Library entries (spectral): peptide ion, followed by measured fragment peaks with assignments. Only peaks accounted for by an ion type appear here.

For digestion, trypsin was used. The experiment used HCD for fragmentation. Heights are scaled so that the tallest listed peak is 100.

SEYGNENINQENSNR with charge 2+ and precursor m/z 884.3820
136.076;46 "immonium Y",
175.119;15 "y1",
189.087;18 "a2",
217.082;35 "b2",
244.095;13 "int NE",
289.162;10 "y2",
301.115;7 "int GNE",
335.135;8 "int YGN",
376.193;11 "y3",
464.177;15 "int EYGN",
490.237;29 "y4",
534.173;8 "b5-NH3",
619.278;24 "y5",
680.248;9 "b6",
730.303;8 "y6-NH3",
747.339;22 "y6",
776.337;7 "y13++",
776.839;10 "y13++ M+1",
844.353;20 "y7-NH3",
861.384;100 "y7",
974.466;38 "y8",
1071.481;15 "y9-NH3",
1088.513;52 "y9",
1217.538;23 "y10",
1331.584;9 "y11",
1371.576;8 "y12-NH3",
1388.603;22 "y12"
Confidence: high

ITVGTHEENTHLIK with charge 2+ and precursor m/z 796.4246
110.072;100 "immonium H",
129.102;46 "y1-H2O",
130.086;22 "y1-NH3",
147.113;52 "y1",
197.128;19 "b2-H2O",
215.139;30 "b2",
260.197;50 "y2",
373.283;23 "y3",
510.342;18 "y4",
601.282;33 "b11-H2O++",
610.287;98 "b11++",
639.825;36 "y11++",
666.830;48 "b12++",
689.358;61 "y12++",
739.878;37 "y13++",
787.416;41 "prec-H2O++",
983.513;25 "y8",
1064.487;32 "b10-H2O"
Confidence: high